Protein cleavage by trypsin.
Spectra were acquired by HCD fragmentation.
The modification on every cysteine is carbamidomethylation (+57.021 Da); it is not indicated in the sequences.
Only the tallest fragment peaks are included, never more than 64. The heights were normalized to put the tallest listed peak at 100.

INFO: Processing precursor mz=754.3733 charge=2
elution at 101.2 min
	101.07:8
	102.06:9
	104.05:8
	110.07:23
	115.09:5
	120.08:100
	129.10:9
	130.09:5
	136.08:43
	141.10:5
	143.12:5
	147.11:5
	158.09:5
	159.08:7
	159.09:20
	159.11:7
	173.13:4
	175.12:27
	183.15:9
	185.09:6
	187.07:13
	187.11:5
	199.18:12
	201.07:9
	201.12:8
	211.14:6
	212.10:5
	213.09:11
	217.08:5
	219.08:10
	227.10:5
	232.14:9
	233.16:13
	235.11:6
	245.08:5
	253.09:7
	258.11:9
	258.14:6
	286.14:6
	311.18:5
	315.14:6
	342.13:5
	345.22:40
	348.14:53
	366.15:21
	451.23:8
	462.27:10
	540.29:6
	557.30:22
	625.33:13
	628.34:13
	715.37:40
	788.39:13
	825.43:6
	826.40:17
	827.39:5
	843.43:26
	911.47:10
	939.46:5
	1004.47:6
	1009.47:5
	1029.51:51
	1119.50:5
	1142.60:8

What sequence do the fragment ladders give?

Precursor at m/z 754.3733 and 2+, hence neutral mass 1506.732 Da.

With water plus a proton (19.018) as the starting point, the y ladder from the C-terminus reads:
y1 175.12: +156.10 = R
y2 232.14: +57.02 = G
y3 345.22: +113.08 = L/I
y5 557.30: +212.08 = possibly D + P (order not shown)
y6 628.34: +71.04 = A
y7 715.37: +87.03 = S
y8 843.43: +128.06 = Q
y9 1029.51: +186.08 = W
y10 1142.60: +113.09 = L/I
MH+ exceeds the last y ion by 365.14, corresponding to a gap, not read here

Take a proton (1.007) as the start and read the b series from the N-terminus:
b2 219.08: +218.07 = possibly A + M(+15.99), or M + S (order not shown)
b3 366.15: +147.07 = F

Result: {218.07}FLWQSA{212.08}LGR, incomplete where a mass is shown. Each L may be isoleucine.

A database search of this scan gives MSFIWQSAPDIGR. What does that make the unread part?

MS weighs 218.073, for the gap of 218.07.
PD weighs 212.080, for the gap of 212.08.
The peptide's calculated mass is 1506.729 Da.

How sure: very high
Fragment annotation: 120.08 imm(F), 348.14 b3-H2O, 1029.51 y9, 715.37 y7, 345.22 y3, 175.12 y1, 843.43 y8, 557.30 y5, 366.15 b3, 159.09 imm(W), 826.40 y8-NH3, 628.34 y6, 213.09 PD internal, 219.08 b2, 232.14 y2, 201.07 b2-H2O, 104.05 imm(M), 1142.60 y10, 101.07 imm(Q), 159.08 SA internal, 286.14 DIG internal, 315.14 WQ internal, 185.09 PD-CO internal, 825.43 y8-H2O, 235.11 SF internal, 158.09 y1-NH3